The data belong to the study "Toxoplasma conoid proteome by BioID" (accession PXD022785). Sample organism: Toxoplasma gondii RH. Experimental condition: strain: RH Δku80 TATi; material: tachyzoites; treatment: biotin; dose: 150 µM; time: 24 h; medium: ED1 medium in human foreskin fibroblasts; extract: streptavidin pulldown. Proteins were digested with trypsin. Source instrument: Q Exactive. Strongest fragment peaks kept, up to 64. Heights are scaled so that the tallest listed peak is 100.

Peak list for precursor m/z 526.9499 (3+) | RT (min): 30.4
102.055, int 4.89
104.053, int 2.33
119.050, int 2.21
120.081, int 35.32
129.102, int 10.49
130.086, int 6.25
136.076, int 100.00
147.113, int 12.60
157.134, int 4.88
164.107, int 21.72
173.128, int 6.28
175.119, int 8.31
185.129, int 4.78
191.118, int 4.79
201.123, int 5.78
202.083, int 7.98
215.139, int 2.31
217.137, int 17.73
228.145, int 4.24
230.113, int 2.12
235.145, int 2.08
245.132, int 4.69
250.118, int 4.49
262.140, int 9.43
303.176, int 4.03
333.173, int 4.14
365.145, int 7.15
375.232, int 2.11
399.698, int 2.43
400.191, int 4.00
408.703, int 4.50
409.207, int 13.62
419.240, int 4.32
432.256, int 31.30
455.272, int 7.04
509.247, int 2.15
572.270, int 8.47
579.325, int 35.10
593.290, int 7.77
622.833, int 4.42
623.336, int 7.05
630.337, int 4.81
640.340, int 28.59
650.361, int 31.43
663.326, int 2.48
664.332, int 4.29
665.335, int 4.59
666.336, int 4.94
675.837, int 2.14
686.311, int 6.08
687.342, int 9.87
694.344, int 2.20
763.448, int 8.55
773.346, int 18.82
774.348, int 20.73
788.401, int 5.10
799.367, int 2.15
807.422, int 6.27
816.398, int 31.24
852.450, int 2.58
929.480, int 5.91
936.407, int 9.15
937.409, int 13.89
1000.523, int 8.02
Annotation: {"y1": 175.119, "y3": 375.232, "y4": 432.256, "y5": 579.325, "y6": 650.361, "y7": 763.448, "b3": 419.240, "b5": 630.337, "b7": 816.398, "b7^2+": 408.703, "b8": 929.480, "b9": 1000.523, "b7-NH3": 799.367, "b7-H2O^2+": 399.698, "b7-NH3^2+": 400.191, "a7": 788.401, "LA-CO internal": 157.134, "TV-CO internal": 173.128, "LA internal": 185.129, "TV internal": 201.123, "immonium E": 102.055, "immonium F": 120.081, "immonium Y": 136.076}
Leading candidate: YRVPNGELAFGTVR
Probability correct: 0.99
Modifications: none; Molecular formula: C71H111N21O20; Precursor mass error: -2.2 ppm; Bonds covered: 8 of 13; Protein match: PDI family protein (BN1205_066780, B9PMI4); Location: 109-122; Species: Toxoplasma gondii; Order not shown by the fragments: Y1-V3, P4-N5, G6-E7, T12-V13
Apparently also in the isolation window: RAPSDIYSNYFDK/3 at m/z 525.92, with y1 147.113, b2 228.145, y2 262.140, y3 409.207, y4 572.270, b6 640.340, y5 686.311, y6 773.346, y7 936.407